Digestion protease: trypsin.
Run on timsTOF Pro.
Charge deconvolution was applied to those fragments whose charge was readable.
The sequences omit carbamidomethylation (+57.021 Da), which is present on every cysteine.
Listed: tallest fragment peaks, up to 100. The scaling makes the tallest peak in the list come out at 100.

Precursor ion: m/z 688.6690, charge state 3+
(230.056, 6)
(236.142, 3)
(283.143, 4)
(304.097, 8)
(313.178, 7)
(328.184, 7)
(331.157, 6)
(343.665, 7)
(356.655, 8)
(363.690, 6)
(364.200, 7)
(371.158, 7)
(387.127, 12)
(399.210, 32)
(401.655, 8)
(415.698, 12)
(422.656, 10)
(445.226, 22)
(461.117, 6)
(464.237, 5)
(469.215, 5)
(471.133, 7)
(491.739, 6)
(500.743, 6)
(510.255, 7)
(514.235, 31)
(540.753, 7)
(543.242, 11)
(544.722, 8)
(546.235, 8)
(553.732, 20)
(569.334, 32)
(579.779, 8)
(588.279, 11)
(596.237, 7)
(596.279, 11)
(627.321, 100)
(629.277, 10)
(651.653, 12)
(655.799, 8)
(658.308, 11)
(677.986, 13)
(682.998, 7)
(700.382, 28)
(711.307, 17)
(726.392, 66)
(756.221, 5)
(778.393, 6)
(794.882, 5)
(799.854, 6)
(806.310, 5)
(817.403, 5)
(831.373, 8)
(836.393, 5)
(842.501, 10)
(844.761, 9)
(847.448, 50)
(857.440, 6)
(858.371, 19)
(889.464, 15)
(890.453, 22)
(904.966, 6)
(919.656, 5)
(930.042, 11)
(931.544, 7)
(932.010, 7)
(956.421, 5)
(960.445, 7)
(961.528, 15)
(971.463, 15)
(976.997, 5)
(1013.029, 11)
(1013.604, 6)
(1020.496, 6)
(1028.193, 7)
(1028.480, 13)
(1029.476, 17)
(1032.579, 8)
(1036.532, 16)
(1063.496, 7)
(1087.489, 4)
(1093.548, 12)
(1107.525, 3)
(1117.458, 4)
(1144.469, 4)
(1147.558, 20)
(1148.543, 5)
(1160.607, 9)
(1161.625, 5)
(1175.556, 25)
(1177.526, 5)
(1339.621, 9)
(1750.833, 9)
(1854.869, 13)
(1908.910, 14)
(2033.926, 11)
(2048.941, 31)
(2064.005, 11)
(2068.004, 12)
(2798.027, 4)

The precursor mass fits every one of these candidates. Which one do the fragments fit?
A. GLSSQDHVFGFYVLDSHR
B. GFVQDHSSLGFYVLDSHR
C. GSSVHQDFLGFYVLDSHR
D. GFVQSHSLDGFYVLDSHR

(C)

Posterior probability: 99%
Assigned peaks: 328.184 int. VLD, 331.157 b4, 399.210 y3, 445.226 y7²⁺, 510.255 y8-NH3²⁺, 514.235 y4, 588.279 b11²⁺, 596.279 b6, 627.321 y5, 682.998 precursor-NH3³⁺, 711.307 b7, 726.392 y6, 858.371 b8, 889.464 y7, 971.463 b9, 1028.480 b10, 1036.532 y8, 1093.548 y9, 1147.558 a11, 1175.556 b11, 2064.005 precursor